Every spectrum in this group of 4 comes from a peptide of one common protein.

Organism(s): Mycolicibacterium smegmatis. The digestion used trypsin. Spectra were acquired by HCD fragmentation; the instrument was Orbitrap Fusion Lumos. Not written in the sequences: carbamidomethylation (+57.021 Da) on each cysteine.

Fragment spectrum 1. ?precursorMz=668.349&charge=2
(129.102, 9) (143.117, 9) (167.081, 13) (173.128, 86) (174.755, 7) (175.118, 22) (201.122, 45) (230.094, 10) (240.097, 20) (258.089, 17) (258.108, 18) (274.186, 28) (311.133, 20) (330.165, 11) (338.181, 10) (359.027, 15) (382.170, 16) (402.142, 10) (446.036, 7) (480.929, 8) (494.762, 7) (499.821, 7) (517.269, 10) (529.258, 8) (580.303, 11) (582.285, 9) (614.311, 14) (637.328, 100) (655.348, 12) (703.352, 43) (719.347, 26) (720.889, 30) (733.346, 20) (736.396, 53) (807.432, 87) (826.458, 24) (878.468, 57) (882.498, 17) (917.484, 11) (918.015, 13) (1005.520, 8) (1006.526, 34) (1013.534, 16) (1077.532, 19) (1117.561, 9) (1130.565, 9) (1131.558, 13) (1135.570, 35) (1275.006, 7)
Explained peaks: 175.118 -> y1 +R, 338.181 -> y2 +Y, 580.303 -> y4 +EL, 637.328 -> y5 +G, 736.396 -> y6 +V, 807.432 -> y7 +A, 878.468 -> y8 +A, 1006.526 -> y9 +Q, 1135.570 -> y10 +E, 201.122 -> b2 +TV, 330.165 -> b3 +E, 529.258 -> b5 +QA, 494.762 -> y9-18^2, 1117.561 -> y10-18, 582.285 -> b6-18, 173.128 -> a2, 240.097 -> int. EQ-18, 258.108 -> int. EQ
First choice: TVEQAAVGELYR
Estimated confidence: 99%

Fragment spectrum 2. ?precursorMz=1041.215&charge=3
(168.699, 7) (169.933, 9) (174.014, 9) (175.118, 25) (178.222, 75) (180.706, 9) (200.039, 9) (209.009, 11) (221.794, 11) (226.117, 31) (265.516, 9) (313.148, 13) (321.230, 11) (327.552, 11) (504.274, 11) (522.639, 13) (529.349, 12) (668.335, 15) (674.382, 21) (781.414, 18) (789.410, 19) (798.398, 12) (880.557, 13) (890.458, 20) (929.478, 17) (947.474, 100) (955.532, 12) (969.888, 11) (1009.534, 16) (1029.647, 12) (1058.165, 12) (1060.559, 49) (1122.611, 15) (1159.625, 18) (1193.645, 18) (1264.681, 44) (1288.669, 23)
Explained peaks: 175.118 -> y1 +R, 504.274 -> y4 +TLD, 674.382 -> y6 +VA, 789.410 -> y7 +D, 890.458 -> y8 +T, 947.474 -> y9 +G, 1060.559 -> y10 +L, 1159.625 -> y11 +V, 1288.669 -> y12 +E, 929.478 -> y18^2, 668.335 -> b6, 781.414 -> b7 +I, 1009.534 -> b9 +LD, 1122.611 -> b10 +L, 1193.645 -> b11 +A, 1264.681 -> b12 +A, 226.117 -> int. PQ, 313.148 -> int. PQS
First choice: STTLHQILDLAAPQSGSIEVLGTDVATLDR
Estimated confidence: 99%

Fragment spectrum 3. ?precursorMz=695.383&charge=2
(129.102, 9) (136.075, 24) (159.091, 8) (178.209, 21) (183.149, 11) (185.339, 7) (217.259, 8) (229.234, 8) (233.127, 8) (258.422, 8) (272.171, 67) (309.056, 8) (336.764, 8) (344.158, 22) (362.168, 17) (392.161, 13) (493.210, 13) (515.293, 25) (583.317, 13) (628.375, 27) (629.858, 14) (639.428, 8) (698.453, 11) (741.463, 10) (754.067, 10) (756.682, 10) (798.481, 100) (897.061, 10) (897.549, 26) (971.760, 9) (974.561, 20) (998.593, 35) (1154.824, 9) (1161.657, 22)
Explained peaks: 272.171 -> y2 +PR, 515.293 -> y5 +GSV, 628.375 -> y6 +L, 741.463 -> y7 +L, 798.481 -> y8 +G, 897.549 -> y9 +V, 998.593 -> y10 +T, 1161.657 -> y11 +Y, 629.858 -> y12^2 +P, 392.161 -> b3 +MPY, 493.210 -> b4 +T, 344.158 -> int. PYT-18, 362.168 -> int. PYT, 136.075 -> imm. Y
First choice: MPYTVGLLGSVPR
Estimated confidence: 99%

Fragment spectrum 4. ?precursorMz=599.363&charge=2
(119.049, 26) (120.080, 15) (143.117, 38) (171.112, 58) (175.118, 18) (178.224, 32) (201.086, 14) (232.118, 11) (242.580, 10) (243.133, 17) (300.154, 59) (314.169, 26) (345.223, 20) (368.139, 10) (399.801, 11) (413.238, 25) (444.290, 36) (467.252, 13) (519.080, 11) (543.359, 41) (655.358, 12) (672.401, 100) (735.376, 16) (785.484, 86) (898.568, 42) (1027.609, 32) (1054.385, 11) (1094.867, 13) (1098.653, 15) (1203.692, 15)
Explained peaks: 175.118 -> y1 +R, 345.223 -> y3 +GL, 444.290 -> y4 +V, 543.359 -> y5 +V, 672.401 -> y6 +E, 785.484 -> y7 +L, 898.568 -> y8 +L, 1027.609 -> y9 +E, 1098.653 -> y10 +A, 171.112 -> b2 +VA, 300.154 -> b3 +E, 413.238 -> b4 +L, 655.358 -> b6 +LE, 143.117 -> a2, 201.086 -> int. AE, 243.133 -> int. EL, 314.169 -> int. AEL
First choice: VAELLEVVGLR
Estimated confidence: 99%

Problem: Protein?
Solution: ABC transporter, ATP-binding protein OppD (oppD, A0R260).

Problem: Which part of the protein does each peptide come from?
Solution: TVEQAAVGELYR (233-244), MPYTVGLLGSVPR (248-260), STTLHQILDLAAPQSGSIEVLGTDVATLDR (405-434), VAELLEVVGLR (483-493).

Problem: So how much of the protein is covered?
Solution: The coverage comes to 66 of 614 residues, or 11%.